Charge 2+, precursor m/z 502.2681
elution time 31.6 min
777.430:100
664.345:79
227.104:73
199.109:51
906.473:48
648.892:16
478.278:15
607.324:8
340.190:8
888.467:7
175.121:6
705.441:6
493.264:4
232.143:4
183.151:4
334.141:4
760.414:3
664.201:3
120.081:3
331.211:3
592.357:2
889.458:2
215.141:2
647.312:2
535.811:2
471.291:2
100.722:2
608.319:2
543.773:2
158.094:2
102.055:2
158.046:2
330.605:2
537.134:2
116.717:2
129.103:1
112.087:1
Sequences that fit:
  PEIGEFVGR	99%
Modified residues: none
Formula: C45H70N12O14
Calculated mass: 1002.5134 Da
Precursor mass error: +8.2 ppm
Intensity explained: 88%
Bond coverage: 8 of 8
From protein: Branched-chain amino acid ABC transporter substrate-binding protein (C3Y92_17535, A0A4P6HNW2)
Position in protein: 132-140
Observed mass: 1002.522 Da
Order not fixed by the main ion series: none
Assigned peaks: 175.121 = y_1, 232.143 = y_2, 331.211 = y_3, 478.278 = y_4, 607.324 = y_5, 664.345 = y_6, 777.430 = y_7, 906.473 = y_8, 227.104 = b_2, 340.190 = b_3, 158.094 = y_1-NH3, 888.467 = y_8-H2O, 199.109 = a_2, 493.264 = precursor-H2O^2, 334.141 = int GEF, 102.055 = imm. E, 112.087 = imm. R-NH3, 120.081 = imm. F

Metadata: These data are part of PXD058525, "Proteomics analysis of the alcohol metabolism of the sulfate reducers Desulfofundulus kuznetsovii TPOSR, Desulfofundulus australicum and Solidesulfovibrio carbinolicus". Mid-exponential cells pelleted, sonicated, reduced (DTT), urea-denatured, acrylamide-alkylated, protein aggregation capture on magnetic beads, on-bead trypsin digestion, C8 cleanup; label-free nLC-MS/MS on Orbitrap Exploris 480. Proteolytic enzyme: trypsin. Instrument: Orbitrap Exploris 480, HCD.